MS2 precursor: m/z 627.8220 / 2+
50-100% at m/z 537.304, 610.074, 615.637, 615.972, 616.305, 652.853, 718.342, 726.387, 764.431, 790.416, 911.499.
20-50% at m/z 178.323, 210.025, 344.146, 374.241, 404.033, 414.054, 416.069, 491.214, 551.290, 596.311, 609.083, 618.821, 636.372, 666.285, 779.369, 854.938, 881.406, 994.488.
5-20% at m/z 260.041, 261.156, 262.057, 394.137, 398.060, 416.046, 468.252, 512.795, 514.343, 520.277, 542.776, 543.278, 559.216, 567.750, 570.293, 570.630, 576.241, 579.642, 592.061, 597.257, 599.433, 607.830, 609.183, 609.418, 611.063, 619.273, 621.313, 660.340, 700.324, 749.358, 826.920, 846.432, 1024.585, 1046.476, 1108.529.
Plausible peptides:
1) DDIFQVYLNK, very high, 99%
Molecular formula: C58H87N13O18
Theoretical neutral mass: 1253.6292 Da
Matched intensity: 33%
Backbone bonds with an ion: 8 of 9
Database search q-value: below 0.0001
Precursor neutral mass: 1253.629 Da
Residues whose order the peaks leave open: none
Peak annotations:
  911.50 y7
  537.30 y4
  718.34 b6
  764.43 y6
  881.41 b7
  994.49 b8
  374.24 y3
  636.37 y5
  618.82 precursor-H2O 2+
  344.15 b3
  491.21 b4
  619.27 b5
  520.28 y4-NH3
  261.16 y2
  1108.53 b9
  1024.59 y8
  512.80 y8 2+

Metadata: Species of origin: Staphylococcus aureus. Activity-based protein profiling was used to find active retaining glycosidases in methicillin-resistant Staphylococcus aureus as possible drug targets. Live USA300 JE2 cells were labelled with a cocktail of three biotinylated glycosidase probes or with DMSO vehicle, in three biological replicates, and the probe-bound proteins were enriched on streptavidin and identified by LC-MS/MS. Candidate enzymes were then tested by CRISPRi silencing for growth, biofilm formation and virulence. Experimental condition: strain: USA300 JE2; material: cells; medium: tryptic soy agar with 100 mM MgCl2; time: 24 h growth; extract: streptavidin enrichment of probe-labelled proteins. The digestion used trypsin. The instrument in this experiment was LTQ Orbitrap; ions were fragmented by CID.